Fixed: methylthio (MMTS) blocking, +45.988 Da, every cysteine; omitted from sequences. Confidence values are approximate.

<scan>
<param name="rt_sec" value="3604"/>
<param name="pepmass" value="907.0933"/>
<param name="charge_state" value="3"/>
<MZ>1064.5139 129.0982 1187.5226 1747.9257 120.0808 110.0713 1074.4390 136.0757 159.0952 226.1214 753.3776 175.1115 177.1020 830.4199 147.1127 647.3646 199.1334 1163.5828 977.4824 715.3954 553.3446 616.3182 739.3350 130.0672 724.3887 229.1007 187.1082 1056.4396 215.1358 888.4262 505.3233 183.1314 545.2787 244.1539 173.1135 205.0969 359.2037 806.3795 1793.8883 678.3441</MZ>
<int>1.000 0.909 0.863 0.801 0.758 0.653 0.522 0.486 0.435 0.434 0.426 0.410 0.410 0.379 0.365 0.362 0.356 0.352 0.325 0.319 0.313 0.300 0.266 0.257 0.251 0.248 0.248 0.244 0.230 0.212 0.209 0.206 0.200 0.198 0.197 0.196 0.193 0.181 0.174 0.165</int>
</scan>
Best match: ETTEAFHEEIPGSQVSFDVAWSPR
How sure: 90%
Close rivals: -
Modifications: none
Elemental formula: C121H175N31O41
Theoretical neutral mass: 2718.2562 Da
Matched intensity: 42%
Observed mass: 2718.258 Da
Residues the ladder does not order: E1-E9, P11-Q14, S22-R24
Peak labels: [(110.0713, "Imm-H"), (120.0808, "Imm-F"), (187.1082, "internal-VS"), (359.2037, "y3"), (545.2787, "y4"), (616.3182, "y5"), (715.3954, "y6"), (830.4199, "y7"), (977.4824, "y8"), (1056.4396, "b9-H2O"), (1064.5139, "y9"), (1074.4390, "b9"), (1163.5828, "y10"), (1187.5226, "b10")]

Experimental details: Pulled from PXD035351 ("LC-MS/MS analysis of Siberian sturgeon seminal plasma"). In terms of species, the sample is from Acipenser baerii. Seminal plasma by double centrifugation, 3 kDa concentration; TCEP reduction, MMTS alkylation, trypsin digestion, HLB desalting; Evosep One with C18 column, Orbitrap Exploris 480 DDA HCD, four MS1 ranges (350-600, 600-800, 800-1400, 350-1400 m/z). Conditions of this sample: material: seminal plasma; treatment: LH-RH injection. Peptides were generated by digestion with trypsin. The mass spectrometer used for acquisition was Orbitrap Exploris 480.